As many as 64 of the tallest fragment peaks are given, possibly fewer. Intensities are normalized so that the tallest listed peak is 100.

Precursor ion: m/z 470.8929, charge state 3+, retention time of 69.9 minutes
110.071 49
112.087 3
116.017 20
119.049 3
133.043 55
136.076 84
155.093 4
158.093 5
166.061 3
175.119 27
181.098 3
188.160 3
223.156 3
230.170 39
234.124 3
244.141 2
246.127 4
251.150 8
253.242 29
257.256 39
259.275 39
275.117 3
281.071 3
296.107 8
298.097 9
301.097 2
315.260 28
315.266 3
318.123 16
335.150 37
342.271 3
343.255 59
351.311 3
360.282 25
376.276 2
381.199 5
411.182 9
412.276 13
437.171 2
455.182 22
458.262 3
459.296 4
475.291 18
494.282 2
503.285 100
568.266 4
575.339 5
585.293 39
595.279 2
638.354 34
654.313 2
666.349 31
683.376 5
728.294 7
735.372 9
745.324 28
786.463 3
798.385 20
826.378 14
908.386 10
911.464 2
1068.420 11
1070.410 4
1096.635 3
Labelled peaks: 503.285 (b2) | 136.076 (immonium Y) | 343.255 (b1) | 133.043 (immonium C(cam)) | 110.071 (immonium H) | 585.293 (y4) | 230.170 (whole tag) | 335.150 (y2) | 638.354 (a3) | 666.349 (b3) | 745.324 (y5) | 315.260 (a1) | 175.119 (y1) | 455.182 (y3-NH3) | 798.385 (a4) | 475.291 (a2) | 318.123 (y2-NH3) | 826.378 (b4) | 1068.420 (y7) | 908.386 (y6) | 298.097 (int(HC[Carbamidomethyl])) | 411.182 (int(C[Carbamidomethyl]LH)) | 251.150 (int(LH)) | 728.294 (y5-NH3) | 158.093 (y1-NH3) | 568.266 (y4-NH3) | 223.156 (int(LH-CO)) | 112.087 (immonium R-NH3)
Ranked matches:
* [TMT6plex]-IC[Carbamidomethyl]YC[Carbamidomethyl]LHC[Carbamidomethyl]R (confidence 99%)
Chemical formula: C56[13C]4H96N17[15N]O15S3; Calculated monoisotopic mass: 1409.6569 Da; Precursor error: -0.0 ppm; Explained intensity: 74%; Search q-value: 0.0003; Stretches of unproven order: L5-H6

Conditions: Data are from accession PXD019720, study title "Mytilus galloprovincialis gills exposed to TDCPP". Taxonomy: Mytilus galloprovincialis. The sample: run type: fraction series; material: gills; mixed conditions: control, solvent control (acetone) and TDCPP 10 µg/L at 7 and 28 days; extract: high pH reversed-phase peptide fraction; fraction: fraction 6. Digestion: trypsin. Instrument: LTQ Orbitrap Elite.